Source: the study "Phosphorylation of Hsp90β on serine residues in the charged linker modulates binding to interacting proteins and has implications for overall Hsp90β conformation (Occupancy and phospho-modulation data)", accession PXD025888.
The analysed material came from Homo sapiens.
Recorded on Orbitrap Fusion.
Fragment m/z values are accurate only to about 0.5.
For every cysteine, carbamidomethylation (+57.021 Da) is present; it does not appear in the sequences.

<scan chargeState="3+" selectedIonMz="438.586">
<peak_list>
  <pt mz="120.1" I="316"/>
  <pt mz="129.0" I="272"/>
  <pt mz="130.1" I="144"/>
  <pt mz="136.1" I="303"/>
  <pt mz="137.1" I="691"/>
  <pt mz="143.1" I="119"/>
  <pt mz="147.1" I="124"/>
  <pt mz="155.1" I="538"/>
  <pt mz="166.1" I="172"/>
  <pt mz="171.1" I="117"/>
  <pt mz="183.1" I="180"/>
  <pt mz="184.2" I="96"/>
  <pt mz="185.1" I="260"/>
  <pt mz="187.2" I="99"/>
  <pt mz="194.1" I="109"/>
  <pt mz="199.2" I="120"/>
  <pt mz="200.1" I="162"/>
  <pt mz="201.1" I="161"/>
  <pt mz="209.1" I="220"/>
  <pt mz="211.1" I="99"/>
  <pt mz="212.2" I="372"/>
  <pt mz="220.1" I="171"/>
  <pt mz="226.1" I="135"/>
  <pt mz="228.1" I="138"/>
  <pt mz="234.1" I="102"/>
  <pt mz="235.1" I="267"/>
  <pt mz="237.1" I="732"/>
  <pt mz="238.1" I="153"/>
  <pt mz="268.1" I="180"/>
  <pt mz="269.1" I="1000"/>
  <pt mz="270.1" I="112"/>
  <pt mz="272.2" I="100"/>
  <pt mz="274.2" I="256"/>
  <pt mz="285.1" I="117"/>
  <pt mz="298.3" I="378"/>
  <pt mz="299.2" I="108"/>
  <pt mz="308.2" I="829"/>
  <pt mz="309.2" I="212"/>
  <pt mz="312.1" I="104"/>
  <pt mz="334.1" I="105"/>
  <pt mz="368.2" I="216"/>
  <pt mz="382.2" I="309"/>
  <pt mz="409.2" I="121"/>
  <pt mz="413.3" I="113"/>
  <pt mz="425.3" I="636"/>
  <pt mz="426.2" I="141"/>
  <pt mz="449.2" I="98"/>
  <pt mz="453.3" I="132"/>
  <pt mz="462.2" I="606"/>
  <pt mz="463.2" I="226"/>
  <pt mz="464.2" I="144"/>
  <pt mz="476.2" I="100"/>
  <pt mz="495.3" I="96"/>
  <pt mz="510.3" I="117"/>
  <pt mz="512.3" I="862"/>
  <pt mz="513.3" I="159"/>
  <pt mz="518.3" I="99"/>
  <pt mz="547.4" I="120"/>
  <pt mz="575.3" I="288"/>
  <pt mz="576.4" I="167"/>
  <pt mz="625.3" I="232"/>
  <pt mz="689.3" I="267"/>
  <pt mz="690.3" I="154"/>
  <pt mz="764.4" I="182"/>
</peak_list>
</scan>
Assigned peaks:
- 137.1: y1-H2O
- 155.1: y1
- 209.1: a2
- 212.2: y2
- 237.1: b2
- 269.1: y3
- 308.2: b3
- 368.2: y4
- 425.3: y5
- 426.2: y5 isotope
- 462.2: b5
- 463.2: b5 isotope
- 512.3: y6
- 513.3: y6 isotope
- 547.4: a6
- 575.3: b6
- 625.3: y7
- 689.3: b7
- 690.3: b7 isotope
Peptide: VHAPGLNLSGVGGK(+8.01) [very strong]
Modified residues: a heavy SILAC label on K14
Elemental formula: C51[13C]6H96N16[15N]2O17
Explained intensity: 54%
Cleavages seen: 11 of 13
Protein match: Neuroblast differentiation-associated protein AHNAK (AHNAK, Q09666)
Taxon: Homo sapiens
Observed mass: 1312.736 Da
Order not shown by the fragments: V1-H2, P4-G5